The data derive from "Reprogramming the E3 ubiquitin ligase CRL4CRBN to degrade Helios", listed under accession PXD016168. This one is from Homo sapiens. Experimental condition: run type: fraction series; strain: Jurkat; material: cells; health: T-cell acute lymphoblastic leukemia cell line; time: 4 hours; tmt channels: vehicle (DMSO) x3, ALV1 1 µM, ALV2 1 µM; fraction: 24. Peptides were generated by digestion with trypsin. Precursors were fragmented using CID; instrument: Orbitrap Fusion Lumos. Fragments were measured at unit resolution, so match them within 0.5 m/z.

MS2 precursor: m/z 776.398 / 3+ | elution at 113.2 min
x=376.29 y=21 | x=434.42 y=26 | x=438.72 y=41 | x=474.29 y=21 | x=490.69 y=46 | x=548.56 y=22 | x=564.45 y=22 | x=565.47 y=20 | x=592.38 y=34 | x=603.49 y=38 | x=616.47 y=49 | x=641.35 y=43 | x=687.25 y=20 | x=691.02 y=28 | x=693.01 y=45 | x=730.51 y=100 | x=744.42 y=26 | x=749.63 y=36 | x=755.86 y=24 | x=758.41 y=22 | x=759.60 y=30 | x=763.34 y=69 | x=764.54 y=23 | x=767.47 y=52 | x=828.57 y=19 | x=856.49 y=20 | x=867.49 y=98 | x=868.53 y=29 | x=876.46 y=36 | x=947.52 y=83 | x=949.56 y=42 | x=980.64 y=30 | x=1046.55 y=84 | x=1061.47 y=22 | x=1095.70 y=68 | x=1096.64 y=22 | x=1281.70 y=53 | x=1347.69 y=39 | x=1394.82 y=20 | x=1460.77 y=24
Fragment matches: 434.42 = y7++; 474.29 = b7++; 548.56 = y9++; 564.45 = a3; 592.38 = b3; 616.47 = y5; 641.35 = y10++; 691.02 = y11++; 730.51 = y6; 763.34 = b5; 856.49 = b13++; 867.49 = y7; 876.46 = b6; 947.52 = b7; 980.64 = y8; 1046.55 = b8; 1095.70 = y9; 1096.64 = y9 isotope; 1281.70 = y10; 1347.69 = b10; 1460.77 = b11
Candidate: [TMT6plex]-C[Carbamidomethyl]SDGNIAVWDLHNQTLVR - 0.99
Modified residues: a TMT 6/10/11-plex tag on the N-terminus and carbamidomethylation on C1 | Elemental formula: C97[13C]4H160N29[15N]O31S | Intensity explained: 63% | Neutral mass: 2326.172 Da | Termini: one end was not made by the enzyme | Stretches of unproven order: C1-D3, G4-N5, Q14-R18